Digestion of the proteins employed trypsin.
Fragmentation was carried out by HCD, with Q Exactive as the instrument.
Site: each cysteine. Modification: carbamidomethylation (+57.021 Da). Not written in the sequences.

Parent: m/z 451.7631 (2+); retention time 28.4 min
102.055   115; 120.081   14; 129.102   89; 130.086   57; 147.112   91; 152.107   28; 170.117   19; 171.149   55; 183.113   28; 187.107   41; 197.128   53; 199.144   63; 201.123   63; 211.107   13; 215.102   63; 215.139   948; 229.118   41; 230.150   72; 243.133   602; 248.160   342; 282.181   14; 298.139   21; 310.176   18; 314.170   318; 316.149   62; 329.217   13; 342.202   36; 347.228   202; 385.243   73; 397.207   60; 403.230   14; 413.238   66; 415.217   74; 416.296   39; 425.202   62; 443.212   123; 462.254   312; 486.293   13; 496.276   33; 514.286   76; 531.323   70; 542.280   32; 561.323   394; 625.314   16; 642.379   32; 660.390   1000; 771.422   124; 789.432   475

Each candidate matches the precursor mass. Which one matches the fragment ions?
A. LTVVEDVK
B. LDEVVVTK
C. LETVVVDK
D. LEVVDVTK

Answer: D, LEVVDVTK.

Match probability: 0.99
Fragment assignments:
E immonium: 102.06
y1-H2O+: 129.10
y1-NH3+: 130.09
y1+: 147.11
internal VV-CO: 171.15
internal VT-H2O: 183.11
internal VD-CO: 187.11
internal VV: 199.14
internal VT: 201.12
internal EV-H2O: 211.11
internal VD: 215.10
a2+: 215.14
internal EV: 229.12
y2-H2O+: 230.15
b2+: 243.13
y2+: 248.16
internal DVT-H2O: 298.14
internal VVD: 314.17
internal DVT: 316.15
y3-H2O+: 329.22
b3+: 342.20
y3+: 347.23
internal VVDV: 413.24
internal VDVT: 415.22
internal EVVD: 443.21
y4+: 462.25
y5+: 561.32
y6-H2O+: 642.38
y6+: 660.39
y7-H2O+: 771.42
y7+: 789.43